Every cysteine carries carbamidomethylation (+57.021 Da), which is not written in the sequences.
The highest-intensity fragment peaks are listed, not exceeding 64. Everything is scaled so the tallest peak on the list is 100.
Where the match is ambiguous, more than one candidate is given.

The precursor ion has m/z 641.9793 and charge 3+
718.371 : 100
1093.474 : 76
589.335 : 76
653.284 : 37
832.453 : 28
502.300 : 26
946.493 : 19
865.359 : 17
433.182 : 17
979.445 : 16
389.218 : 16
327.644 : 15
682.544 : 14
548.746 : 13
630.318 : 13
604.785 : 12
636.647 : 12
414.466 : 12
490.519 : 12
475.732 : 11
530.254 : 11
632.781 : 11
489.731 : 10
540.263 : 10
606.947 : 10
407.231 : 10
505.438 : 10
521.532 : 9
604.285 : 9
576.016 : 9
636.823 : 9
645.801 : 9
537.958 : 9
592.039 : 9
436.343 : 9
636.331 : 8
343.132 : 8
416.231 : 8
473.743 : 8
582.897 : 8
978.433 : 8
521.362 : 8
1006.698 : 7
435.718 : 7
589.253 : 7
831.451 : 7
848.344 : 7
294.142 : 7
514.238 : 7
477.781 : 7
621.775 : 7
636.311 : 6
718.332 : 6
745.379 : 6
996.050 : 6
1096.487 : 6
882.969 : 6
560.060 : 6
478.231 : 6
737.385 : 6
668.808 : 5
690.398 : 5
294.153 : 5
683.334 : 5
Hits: {"CQVHGAPDIDIESLVDR": 0.99}
Modifications: only the fixed ones | Formula: C80H130N24O29S | Precursor mass error: +0.2 ppm
Identified fragments: {"389.218": "y3", "407.231": "y7-H2O(2+)", "416.231": "y7(2+)", "433.182": "b8(2+)", "473.743": "y8(2+)", "489.731": "b9(2+)", "502.300": "y4", "589.335": "y5", "636.311": "precursor-NH3(3+)", "636.331": "y11(2+)", "636.647": "precursor-NH3(3+)+i", "653.284": "b6", "718.371": "y6", "831.451": "y7", "848.344": "b8-NH3", "865.359": "b8", "946.493": "y8", "978.433": "b9", "1093.474": "b10"}

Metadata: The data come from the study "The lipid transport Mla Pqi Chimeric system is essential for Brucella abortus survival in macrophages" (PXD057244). In terms of species, the sample is from Brucella abortus. Experimental condition: material: cell lysate; extract: Strep-tag affinity pull-down of MpcA (MagStrep XT beads). Protein cleavage by trypsin. Data were collected on timsTOF Pro.